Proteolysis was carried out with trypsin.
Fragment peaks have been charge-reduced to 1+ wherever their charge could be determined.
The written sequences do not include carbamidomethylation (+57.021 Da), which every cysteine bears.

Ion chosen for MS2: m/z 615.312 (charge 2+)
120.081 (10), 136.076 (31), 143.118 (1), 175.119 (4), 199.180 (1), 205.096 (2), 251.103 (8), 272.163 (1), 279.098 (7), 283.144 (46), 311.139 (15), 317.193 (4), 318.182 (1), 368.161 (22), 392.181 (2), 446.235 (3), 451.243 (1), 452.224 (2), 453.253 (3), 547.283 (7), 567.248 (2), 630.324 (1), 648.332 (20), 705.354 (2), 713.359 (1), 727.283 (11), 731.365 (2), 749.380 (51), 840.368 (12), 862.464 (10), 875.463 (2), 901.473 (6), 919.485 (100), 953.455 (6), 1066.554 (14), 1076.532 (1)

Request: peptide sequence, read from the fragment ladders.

Given a precursor m/z of 615.312 and a charge of 2+, the neutral mass equals 1228.609 Da.

Series: y; read from: C-terminus; start: water plus a proton (19.018):
y1 175.119: +156.101 = R
y3 317.193: +142.074 = perhaps A + A
y4 446.235: +129.042 = E
y5 547.283: +101.048 = T
y6 648.332: +101.049 = T
y7 749.380: +101.048 = T
y8 862.464: +113.084 = L/I
y9 919.485: +57.021 = G
y10 1066.554: +147.069 = F
Step from the final y ion to the whole peptide (MH+): 163.06 = Y

b ladder from the N-terminus, baseline proton = 1.007:
b2 311.139: +310.132 = maybe F + Y; order not shown
b3 368.161: +57.022 = G

Combined: YFGLTTTE[gap 142.074]R. These steps give only the mass of each gap. Mass does not tell L from I, so L stands for either.

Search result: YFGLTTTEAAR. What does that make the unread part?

AA accounts for the 142.074 gap (calc. 142.074).
Total: 1228.609 Da calculated, 1228.609 Da from the precursor.

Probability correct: 99%
Annotated peaks: 120.081 -> immonium F, 136.076 -> immonium Y, 175.119 -> y1, 205.096 -> internal FG, 272.163 -> internal GLT, 283.144 -> a2, 311.139 -> b2, 317.193 -> y3, 318.182 -> internal FGL, 368.161 -> b3, 446.235 -> y4, 451.243 -> y9-18(2+), 547.283 -> y5, 630.324 -> y6-18, 648.332 -> y6, 731.365 -> y7-18, 749.380 -> y7, 862.464 -> y8, 901.473 -> y9-18, 919.485 -> y9, 1066.554 -> y10